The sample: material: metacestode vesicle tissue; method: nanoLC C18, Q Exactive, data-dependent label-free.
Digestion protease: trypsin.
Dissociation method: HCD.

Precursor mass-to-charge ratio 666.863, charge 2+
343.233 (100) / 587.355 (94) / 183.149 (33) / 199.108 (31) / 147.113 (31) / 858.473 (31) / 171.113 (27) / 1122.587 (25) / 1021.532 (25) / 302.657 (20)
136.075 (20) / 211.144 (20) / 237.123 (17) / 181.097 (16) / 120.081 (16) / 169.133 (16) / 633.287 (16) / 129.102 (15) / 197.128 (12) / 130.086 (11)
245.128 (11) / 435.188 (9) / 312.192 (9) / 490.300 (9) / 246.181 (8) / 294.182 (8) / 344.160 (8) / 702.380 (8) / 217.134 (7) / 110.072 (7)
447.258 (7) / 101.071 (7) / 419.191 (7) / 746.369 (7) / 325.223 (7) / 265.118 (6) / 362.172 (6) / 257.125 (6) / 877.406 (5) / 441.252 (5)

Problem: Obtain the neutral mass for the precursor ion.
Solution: The expression (m/z − 1.00728) × 2 evaluates to 1331.711 Da.

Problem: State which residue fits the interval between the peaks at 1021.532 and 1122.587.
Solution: Peak-to-peak difference 101.055; matches threonine (T), residue mass 101.048.

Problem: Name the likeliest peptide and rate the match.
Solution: LPTYGVDPFPVK
How sure: confident, 99%

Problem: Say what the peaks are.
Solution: {"immonium F": 120.08, "y1-H2O": 129.10, "y1-NH3": 130.09, "immonium Y": 136.08, "y1": 147.11, "internal PV-CO": 169.13, "internal PT-CO": 171.11, "internal PT-H2O": 181.10, "a2": 183.15, "internal PV": 197.13, "internal PT": 199.11, "b2": 211.14, "internal PF-CO": 217.13, "internal TY-CO": 237.12, "internal PF": 245.13, "y2": 246.18, "internal TY": 265.12, "b3-H2O": 294.18, "b3": 312.19, "y3-H2O": 325.22, "y3": 343.23, "internal PTY-H2O": 344.16, "internal PTY": 362.17, "internal PTYG": 419.19, "internal YGVD": 435.19, "internal PFPV": 441.25, "y4": 490.30, "y5": 587.36, "internal PTYGVD": 633.29, "y6": 702.38, "b7": 746.37, "y8": 858.47, "y9": 1021.53, "y10": 1122.59}

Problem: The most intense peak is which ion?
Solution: At m/z 343.233 the ion is y3, which denotes the last 3 residues (PVK), charge 1+.

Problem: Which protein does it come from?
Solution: FERM domain containing protein 3 (EmuJ_000890800, A0A068YG04), residues 244 to 255.

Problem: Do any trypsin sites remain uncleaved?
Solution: No.